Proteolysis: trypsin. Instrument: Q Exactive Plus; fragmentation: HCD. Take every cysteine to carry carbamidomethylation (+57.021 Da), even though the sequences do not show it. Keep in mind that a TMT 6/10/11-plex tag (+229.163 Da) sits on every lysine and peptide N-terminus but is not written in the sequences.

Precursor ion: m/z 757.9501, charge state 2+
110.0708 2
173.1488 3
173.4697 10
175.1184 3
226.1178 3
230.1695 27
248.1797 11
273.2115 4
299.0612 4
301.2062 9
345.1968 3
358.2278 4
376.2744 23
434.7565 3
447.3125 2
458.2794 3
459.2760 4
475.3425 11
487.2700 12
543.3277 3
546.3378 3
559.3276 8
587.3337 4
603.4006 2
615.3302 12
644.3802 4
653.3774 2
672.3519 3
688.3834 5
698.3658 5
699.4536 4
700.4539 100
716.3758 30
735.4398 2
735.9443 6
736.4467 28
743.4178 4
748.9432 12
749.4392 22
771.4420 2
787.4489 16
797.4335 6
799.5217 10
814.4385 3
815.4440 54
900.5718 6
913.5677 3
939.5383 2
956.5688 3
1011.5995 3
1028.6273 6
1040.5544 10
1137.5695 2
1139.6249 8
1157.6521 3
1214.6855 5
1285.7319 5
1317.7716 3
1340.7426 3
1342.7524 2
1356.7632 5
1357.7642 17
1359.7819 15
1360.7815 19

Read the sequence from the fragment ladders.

The precursor at m/z 757.9501 with charge 2+ has a neutral mass of 1513.886 Da.

y ions read from the C-terminal end; the starting point is water plus a proton (19.018):
y1 376.2744: +357.2566 = K(+229.16)
y2 475.3425: +99.0681 = V
y3 603.4006: +128.0581 = Q
y4 700.4539: +97.0533 = P
y5 799.5217: +99.0678 = V
y6 900.5718: +101.0501 = T
y7 1028.6273: +128.0555 = Q
y9 1214.6855: +186.0582 = a gap that fits A + D, or E + G (order open)
Spacing between the final y ion and MH+: 300.21 = A with the terminal +229.16

Series: b; read from: N-terminus; start: a proton (1.007):
b1 301.2062: +300.1989 = A with the terminal +229.16
b2 358.2278: +57.0216 = G
b3 487.2700: +129.0422 = E
b4 615.3302: +128.0602 = Q
b5 716.3758: +101.0456 = T
b6 815.4440: +99.0682 = V
b8 1040.5544: +225.1104 = a gap that fits P + Q (order open)
b9 1139.6249: +99.0705 = V
What remains between the final b ion and the whole peptide (MH+, less water)? 357.26 = K(+229.16)

Peptide: AGEQTVPQVK | calculated mass: 1513.887 Da.

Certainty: 99%
Ions assigned: internal-PQ at 226.1178; whole tag at 230.1695; a1 at 273.2115; b1 at 301.2062; b2 at 358.2278; y1 at 376.2744; a3 at 459.2760; y2 at 475.3425; b3 at 487.2700; a4 at 587.3337; y3 at 603.4006; b4 at 615.3302; a5 at 688.3834; b5-H2O at 698.3658; y4 at 700.4539; b5 at 716.3758; prec-H2O^2+ at 748.9432; prec-NH3^2+ at 749.4392; a6 at 787.4489; b6-H2O at 797.4335; y5 at 799.5217; b6 at 815.4440; y6 at 900.5718; y7-NH3 at 1011.5995; y7 at 1028.6273; b8 at 1040.5544; b9 at 1139.6249; y9 at 1214.6855